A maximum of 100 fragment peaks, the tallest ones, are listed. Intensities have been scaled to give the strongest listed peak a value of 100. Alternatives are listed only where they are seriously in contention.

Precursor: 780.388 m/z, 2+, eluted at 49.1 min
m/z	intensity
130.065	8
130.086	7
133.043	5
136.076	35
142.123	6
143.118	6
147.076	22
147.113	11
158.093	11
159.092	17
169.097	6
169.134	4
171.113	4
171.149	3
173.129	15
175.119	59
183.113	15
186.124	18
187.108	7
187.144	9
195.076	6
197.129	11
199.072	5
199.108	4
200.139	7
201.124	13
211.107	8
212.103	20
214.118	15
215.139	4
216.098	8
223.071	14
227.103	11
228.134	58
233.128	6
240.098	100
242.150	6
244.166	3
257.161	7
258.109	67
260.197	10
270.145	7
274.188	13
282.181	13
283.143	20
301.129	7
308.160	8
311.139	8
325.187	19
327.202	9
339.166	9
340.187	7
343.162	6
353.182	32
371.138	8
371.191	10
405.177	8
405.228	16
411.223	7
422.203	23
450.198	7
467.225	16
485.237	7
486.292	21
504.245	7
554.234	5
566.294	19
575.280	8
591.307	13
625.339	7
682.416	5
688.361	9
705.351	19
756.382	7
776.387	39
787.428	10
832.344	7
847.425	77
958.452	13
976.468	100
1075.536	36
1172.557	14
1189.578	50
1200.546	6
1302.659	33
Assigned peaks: 175.119 -> y1 | 274.188 -> y2 | 405.228 -> y3 | 591.307 -> y4 | 705.351 -> y5 | 776.387 -> y6 | 847.425 -> y7 | 976.468 -> y8 | 1075.536 -> y9 | 1189.578 -> y10 | 1302.659 -> y11 | 258.109 -> b2 | 371.191 -> b3 | 485.237 -> b4 | 158.093 -> y1-NH3 | 257.161 -> y2-NH3 | 958.452 -> y8-H2O | 1172.557 -> y10-NH3 | 240.098 -> b2-H2O | 353.182 -> b3-H2O | 467.225 -> b4-H2O | 566.294 -> b5-H2O | 186.124 -> internal NV-CO | 200.139 -> internal LN-CO | 214.118 -> internal NV | 228.134 -> internal LN | 242.150 -> internal QL | 301.129 -> internal NW | 327.202 -> internal LNV | 343.162 -> internal NVE | 159.092 -> immonium W
Candidate: EQLNVEAANWMVR [99%]
Modified residues: none; Bonds covered: 11 of 12; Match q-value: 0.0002; From protein: Phosphatidylinositol-glycan-specific phospholipase D (GPLD1, A0A3Q2LG05); Position in protein: 565-577; Protein's organism: Equus caballus; Neutral mass: 1558.761 Da; Order taken from the database: E1-Q2

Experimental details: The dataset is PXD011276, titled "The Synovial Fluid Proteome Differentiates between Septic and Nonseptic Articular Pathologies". Taxonomy: Equus caballus. Sample conditions: material: synovial fluid; health: osteochondrosis; extract: ProteoMiner low-abundance protein enrichment, on-bead tryptic digest. The proteins were cleaved with trypsin. The peptides were measured on Q Exactive.